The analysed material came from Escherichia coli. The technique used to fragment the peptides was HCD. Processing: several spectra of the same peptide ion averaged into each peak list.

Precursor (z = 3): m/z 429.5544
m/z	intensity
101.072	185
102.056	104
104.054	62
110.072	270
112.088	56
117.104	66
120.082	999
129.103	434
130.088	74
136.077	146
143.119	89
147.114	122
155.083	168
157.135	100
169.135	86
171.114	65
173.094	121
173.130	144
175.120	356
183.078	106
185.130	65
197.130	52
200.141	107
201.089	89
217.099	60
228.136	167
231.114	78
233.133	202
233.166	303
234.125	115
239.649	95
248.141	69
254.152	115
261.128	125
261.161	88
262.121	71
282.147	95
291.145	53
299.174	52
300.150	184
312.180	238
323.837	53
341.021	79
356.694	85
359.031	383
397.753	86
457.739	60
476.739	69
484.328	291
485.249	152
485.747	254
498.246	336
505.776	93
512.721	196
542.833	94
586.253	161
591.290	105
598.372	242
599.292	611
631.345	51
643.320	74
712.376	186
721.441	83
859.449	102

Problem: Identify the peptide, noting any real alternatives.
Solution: EAVQFLTGEHR
P(correct): 0.99
Other possibilities: none

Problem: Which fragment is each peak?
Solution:
| m/z | ion |
|---|---|
| 101.072 | imm(Q) |
| 102.056 | a1 |
| 110.072 | imm(H) |
| 112.088 | imm(R-NH3) |
| 120.082 | imm(F) |
| 143.119 | int. AV-CO |
| 171.114 | int. AV |
| 173.094 | a2 |
| 175.120 | y1 |
| 183.078 | b2-H2O |
| 200.141 | int. VQ-CO |
| 201.089 | b2 |
| 228.136 | int. VQ |
| 233.166 | int. FL-CO |
| 261.161 | int. FL |
| 282.147 | b3-H2O |
| 291.145 | y5-H2O++ |
| 299.174 | int. AVQ |
| 312.180 | y2 |
| 356.694 | y6++ |
| 485.249 | y8-H2O++ |
| 485.747 | y8-NH3++ |
| 498.246 | y4 |
| 599.292 | y5 |
| 712.376 | y6 |
| 859.449 | y7 |